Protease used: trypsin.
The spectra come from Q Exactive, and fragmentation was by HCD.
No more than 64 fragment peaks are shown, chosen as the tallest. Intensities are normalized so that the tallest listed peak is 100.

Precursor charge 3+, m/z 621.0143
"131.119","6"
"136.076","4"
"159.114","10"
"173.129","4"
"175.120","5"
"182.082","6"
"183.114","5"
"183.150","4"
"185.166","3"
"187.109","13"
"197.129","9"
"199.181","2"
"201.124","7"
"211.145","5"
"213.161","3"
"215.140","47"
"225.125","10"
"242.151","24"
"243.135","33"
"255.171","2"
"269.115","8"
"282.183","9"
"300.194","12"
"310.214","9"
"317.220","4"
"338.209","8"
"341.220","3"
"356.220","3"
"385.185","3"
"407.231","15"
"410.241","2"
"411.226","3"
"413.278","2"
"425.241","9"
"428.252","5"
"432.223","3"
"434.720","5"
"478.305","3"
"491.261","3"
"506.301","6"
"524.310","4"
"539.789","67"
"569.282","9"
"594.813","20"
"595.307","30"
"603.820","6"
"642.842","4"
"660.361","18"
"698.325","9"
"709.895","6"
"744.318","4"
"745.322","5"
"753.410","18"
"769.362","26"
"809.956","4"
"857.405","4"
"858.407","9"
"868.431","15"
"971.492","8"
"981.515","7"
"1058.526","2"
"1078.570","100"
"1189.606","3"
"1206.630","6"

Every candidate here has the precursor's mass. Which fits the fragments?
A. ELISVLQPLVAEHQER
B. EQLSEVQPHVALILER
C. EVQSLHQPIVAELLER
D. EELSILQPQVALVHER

A.

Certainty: 99%
What each peak is:
  159.114 internal SV-CO
  173.129 internal IS-CO
  175.120 y1
  183.114 internal IS-H2O
  183.150 internal PL-CO
  185.166 internal VL-CO
  187.109 internal SV
  201.124 internal IS
  211.145 internal PL
  213.161 internal VL
  215.140 a2
  225.125 b2-H2O
  242.151 internal LQ
  243.135 b2
  282.183 internal ISV-H2O
  300.194 internal ISV
  310.214 internal PLV
  338.209 b3-H2O
  341.220 internal VLQ
  356.220 b3
  385.185 y6^2
  413.278 internal LISV
  425.241 b4-H2O
  428.252 internal SVLQ
  432.223 y3
  434.720 y7^2
  491.261 y8^2
  524.310 b5-H2O
  539.789 y9^2
  569.282 y4
  594.813 y10-H2O^2
  595.307 y10-NH3^2
  603.820 y10^2
  660.361 y11^2
  698.325 y5
  709.895 y12^2
  753.410 y13^2
  769.362 y6
  809.956 y14^2
  868.431 y7
  981.515 y8
  1078.570 y9
  1189.606 y10-NH3
  1206.630 y10